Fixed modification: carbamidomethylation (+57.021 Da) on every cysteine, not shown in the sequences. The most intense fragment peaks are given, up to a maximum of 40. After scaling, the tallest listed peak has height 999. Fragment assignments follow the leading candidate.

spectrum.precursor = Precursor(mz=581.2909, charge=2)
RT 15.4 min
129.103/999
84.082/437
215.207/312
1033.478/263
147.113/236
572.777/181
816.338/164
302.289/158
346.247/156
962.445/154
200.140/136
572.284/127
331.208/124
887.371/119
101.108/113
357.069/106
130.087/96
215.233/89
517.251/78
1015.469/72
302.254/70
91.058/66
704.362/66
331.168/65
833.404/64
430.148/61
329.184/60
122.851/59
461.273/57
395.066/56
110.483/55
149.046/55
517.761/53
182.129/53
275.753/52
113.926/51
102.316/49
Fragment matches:
| m/z | ion |
|---|---|
| 147.113 | y1+ +K |
| 346.247 | y3+ +AK |
| 461.273 | y4+ +D |
| 704.362 | y7+ +AGD |
| 833.404 | y8+ +E |
| 962.445 | y9+ +E |
| 1033.478 | y10+ +A |
| 517.251 | y10++ |
| 200.140 | b2+ +KA |
| 329.184 | b3+ +E |
| 816.338 | b8+ |
| 887.371 | b9+ +A |
| 1015.469 | b10+ +K |
| 129.103 | y1-H2O+ |
| 130.087 | y1-NH3+ |
| 182.129 | b2-H2O+ |
| 101.108 | a1+ |
| 572.284 | precursor-H2O++ |
| 572.777 | precursor-NH3++ |
| 84.082 | immonium K-NH3 |
Sequence: KAEEAGDDAKK [99%]
Mods: none | Theoretical neutral mass: 1160.5673 Da | Precursor error: -0.1 ppm | Bonds covered: 8 of 10 | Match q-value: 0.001 | Protein's organism: Ectocarpus siliculosus

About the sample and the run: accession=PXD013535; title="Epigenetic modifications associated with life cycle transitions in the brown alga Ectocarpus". The biological source of the sample is Ectocarpus siliculosus. Sample details: strain: Ec32; material: histones from isolated nuclei; extract: acid-extracted histones, SDS-PAGE gel band, protease digest. The digesting enzyme was trypsin. MS/MS on Q Exactive HF-X, fragmentation by HCD.